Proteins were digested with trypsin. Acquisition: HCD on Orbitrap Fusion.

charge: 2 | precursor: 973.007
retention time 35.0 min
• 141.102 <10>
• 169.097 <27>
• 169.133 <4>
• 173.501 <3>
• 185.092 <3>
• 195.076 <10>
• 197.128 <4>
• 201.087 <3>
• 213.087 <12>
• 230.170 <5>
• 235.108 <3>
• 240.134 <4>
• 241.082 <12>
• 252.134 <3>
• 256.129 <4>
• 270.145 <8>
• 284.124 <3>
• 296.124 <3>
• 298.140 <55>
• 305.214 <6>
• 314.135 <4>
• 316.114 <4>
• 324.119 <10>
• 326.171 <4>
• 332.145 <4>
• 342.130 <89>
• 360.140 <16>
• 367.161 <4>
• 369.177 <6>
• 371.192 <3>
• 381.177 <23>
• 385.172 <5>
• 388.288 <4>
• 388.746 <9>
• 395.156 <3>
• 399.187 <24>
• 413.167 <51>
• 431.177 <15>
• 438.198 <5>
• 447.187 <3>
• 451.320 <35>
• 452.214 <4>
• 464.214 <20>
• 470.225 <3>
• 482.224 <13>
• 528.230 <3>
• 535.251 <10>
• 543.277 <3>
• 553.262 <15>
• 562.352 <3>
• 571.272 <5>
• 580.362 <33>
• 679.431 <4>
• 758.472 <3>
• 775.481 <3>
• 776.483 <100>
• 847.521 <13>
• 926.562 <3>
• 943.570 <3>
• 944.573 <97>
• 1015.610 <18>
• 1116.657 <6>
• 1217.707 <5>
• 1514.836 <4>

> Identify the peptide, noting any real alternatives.
(+42.01)-SETAPAETTAPAPVEK(+304.21) (99%)

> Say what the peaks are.
451.320 y1
580.362 y2
679.431 y3
776.483 y4
847.521 y5
944.573 y6
1015.610 y7
1116.657 y8
1217.707 y9
1514.836 y12
360.140 b3
431.177 b4
528.230 b5
562.352 y2-H2O
758.472 y4-H2O
926.562 y6-H2O
241.082 b2-H2O
342.130 b3-H2O
413.167 b4-H2O
332.145 a3
141.102 internal AP-CO
169.097 internal AP
169.133 internal PV-CO
197.128 internal PV
201.087 internal AE
240.134 internal APA
252.134 internal TAP-H2O
270.145 internal TAP
298.140 internal PAE
326.171 internal PVE
369.177 internal APAE
371.192 internal TTAP
399.187 internal ETAP
571.272 internal PAETTA
305.214 cleaved tag

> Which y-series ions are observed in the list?
y1, y2, y3, y4, y5, y6, y7, y8, y9 and y12.

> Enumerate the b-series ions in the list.
b3, b4 and b5.